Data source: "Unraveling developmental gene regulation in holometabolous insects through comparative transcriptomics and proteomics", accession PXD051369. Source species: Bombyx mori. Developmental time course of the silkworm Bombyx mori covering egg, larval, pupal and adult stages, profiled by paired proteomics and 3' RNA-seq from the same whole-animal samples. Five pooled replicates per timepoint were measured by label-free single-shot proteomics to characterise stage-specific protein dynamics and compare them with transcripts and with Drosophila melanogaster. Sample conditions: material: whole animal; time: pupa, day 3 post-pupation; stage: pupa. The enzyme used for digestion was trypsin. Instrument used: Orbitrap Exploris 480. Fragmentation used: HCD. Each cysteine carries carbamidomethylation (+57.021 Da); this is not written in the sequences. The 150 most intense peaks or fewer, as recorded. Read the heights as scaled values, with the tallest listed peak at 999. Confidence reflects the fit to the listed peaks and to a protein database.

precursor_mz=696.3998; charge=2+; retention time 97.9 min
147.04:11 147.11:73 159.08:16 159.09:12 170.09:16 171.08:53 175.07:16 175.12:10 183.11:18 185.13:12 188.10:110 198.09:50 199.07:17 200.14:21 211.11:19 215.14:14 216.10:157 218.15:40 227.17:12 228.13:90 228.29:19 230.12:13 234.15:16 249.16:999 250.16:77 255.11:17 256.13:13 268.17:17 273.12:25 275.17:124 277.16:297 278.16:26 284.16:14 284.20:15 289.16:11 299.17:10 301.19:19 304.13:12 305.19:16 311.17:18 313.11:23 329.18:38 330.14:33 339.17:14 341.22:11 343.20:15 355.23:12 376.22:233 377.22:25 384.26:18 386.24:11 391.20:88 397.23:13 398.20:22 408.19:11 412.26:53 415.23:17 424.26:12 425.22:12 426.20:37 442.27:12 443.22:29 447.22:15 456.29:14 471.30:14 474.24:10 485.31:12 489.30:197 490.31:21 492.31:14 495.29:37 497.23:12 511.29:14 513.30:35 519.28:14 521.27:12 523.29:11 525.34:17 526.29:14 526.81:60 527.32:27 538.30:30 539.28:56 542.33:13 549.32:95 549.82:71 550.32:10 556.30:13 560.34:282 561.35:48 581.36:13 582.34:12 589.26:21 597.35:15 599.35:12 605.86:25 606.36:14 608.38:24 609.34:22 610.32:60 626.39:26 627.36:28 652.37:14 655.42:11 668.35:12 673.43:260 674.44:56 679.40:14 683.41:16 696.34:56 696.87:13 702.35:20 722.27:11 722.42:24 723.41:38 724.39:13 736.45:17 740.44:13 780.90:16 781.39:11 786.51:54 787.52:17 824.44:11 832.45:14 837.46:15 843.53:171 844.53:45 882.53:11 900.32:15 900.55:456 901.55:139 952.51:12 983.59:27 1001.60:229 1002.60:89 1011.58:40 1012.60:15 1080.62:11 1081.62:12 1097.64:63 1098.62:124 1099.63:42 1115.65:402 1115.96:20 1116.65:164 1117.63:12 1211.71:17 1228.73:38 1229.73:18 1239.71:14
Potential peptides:
#1 YLNTGGLLALTGAK, 99%
Formula: C63H106N16O19
Error: +2.2 ppm
Bonds covered: 13 of 13
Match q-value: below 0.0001
Taxon: Bombyx mori
Order not shown by the fragments: none
Labelled peaks:
147.11,y1
159.08,TG internal
185.13,LA internal
188.10,NT-CO internal
198.09,NT-H2O internal
200.14,y2-H2O
215.14,LT internal
216.10,NT internal
218.15,y2
227.17,LL internal
228.13,LN internal
230.12,TGA internal
249.16,a2
250.16,a2 M+1
255.11,NTG-H2O internal
273.12,NTG internal
275.17,y3
277.16,b2
278.16,b2 M+1
284.20,GLL internal
311.17,LNT-H2O internal
329.18,LNT internal
330.14,NTGG internal
341.22,GGLL internal
343.20,ALTG internal
355.23,GLLA internal
376.22,y4
377.22,y4 M+1
391.20,b3
442.27,y10-NH3 2+
471.30,y5-H2O
474.24,b4-H2O
489.30,y5
490.31,y5 M+1
542.33,y6-H2O
549.32,y12-H2O 2+
549.82,y12-NH3 2+
550.32,y12-NH3 2+ M+1
560.34,y6
561.35,y6 M+1
589.26,b6-NH3
605.86,y13-H2O 2+
606.36,y13-H2O 2+ M+1
655.42,y7-H2O
673.43,y7
702.35,b7-NH3
786.51,y8
787.52,y8 M+1
832.45,b8
843.53,y9
844.53,y9 M+1
900.55,y10
901.55,y10 M+1
983.59,y11-H2O
1001.60,y11
1002.60,y11 M+1
1097.64,y12-H2O
1098.62,y12-NH3
1099.63,y12-NH3 M+1
1115.65,y12
1116.65,y12 M+1
1117.63,b11
1211.71,y13-NH3
1228.73,y13
1229.73,y13 M+1